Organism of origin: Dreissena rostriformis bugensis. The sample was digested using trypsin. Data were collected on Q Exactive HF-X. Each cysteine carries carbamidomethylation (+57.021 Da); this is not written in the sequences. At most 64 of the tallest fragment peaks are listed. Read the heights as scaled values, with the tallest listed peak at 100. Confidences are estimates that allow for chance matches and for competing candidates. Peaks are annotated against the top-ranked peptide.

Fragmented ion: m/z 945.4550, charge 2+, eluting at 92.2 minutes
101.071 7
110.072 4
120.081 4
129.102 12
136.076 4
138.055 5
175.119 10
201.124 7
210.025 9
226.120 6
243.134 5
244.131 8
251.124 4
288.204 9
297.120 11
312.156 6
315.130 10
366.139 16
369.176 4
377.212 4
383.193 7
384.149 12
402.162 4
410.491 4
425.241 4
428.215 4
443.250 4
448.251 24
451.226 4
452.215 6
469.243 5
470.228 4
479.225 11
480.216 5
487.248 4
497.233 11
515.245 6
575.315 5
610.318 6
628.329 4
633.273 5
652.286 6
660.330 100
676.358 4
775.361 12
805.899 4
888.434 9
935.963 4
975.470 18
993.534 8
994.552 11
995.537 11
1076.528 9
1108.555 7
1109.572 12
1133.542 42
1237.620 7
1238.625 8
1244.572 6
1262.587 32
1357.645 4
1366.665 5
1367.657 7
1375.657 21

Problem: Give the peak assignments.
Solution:
  175.12 y1
  377.21 y3
  448.25 y4
  660.33 y6
  775.36 y7
  888.43 y8
  975.47 y9
  1076.53 y10
  1133.54 y11
  1262.59 y12
  1375.66 y13
  315.13 b3
  402.16 b4
  515.25 b5
  628.33 b6
  1244.57 y12-H2O
  1357.65 y13-H2O
  297.12 b3-H2O
  384.15 b4-H2O
  497.23 b5-H2O
  610.32 b6-H2O
  487.25 a5
  201.12 int SL
  243.13 int LE
  443.25 int SLLE
  101.07 Imm-Q

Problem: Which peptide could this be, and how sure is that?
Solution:
* EGQSLLEGTSIDPDATTR, 0.99

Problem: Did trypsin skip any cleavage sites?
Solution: None.